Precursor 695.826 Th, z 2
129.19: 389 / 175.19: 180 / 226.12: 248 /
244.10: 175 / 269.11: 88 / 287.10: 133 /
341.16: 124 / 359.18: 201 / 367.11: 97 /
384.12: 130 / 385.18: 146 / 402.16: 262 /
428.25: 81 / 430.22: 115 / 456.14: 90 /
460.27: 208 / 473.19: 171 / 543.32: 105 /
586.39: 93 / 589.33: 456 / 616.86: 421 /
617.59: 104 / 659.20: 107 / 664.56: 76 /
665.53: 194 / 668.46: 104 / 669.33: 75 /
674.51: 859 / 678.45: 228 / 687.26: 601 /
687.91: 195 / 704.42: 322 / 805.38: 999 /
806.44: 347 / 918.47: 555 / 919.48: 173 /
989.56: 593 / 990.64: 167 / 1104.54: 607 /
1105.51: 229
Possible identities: {"(carb)-DKDALTDEGVER": "85%", "something else": "15%"}
PTMs: carbamylation on the N-terminus
Molecular formula: C55H91N17O25
Calculated monoisotopic mass: 1389.6372 Da
Source protein: Septum site-determining protein MinD (minD, A0A1S1P9K6)
Location: 93-104
Organism: Methylorubrum extorquens
Matched peaks: y1 175.19; b2-H2O 269.11; b2 287.10; b3-H2O 384.12; b3-NH3 385.18; b3 402.16; b4-NH3 456.14; y4 460.27; b4 473.19; b5 586.39; y5 589.33; y11^2 616.86; y6 704.42; y7 805.38; y7 isotope 806.44; y8 918.47; y8 isotope 919.48; y9 989.56; y9 isotope 990.64; y10 1104.54; y10 isotope 1105.51

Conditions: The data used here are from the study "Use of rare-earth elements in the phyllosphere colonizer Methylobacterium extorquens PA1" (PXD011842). The sample was sourced from Methylorubrum extorquens PA1. Conditions of this sample: strain: PA1; material: bacterial cells. Digestion: trypsin. How were the spectra acquired? On Orbitrap Fusion, using HCD. MS2 resolution: low (0.5 m/z tolerance).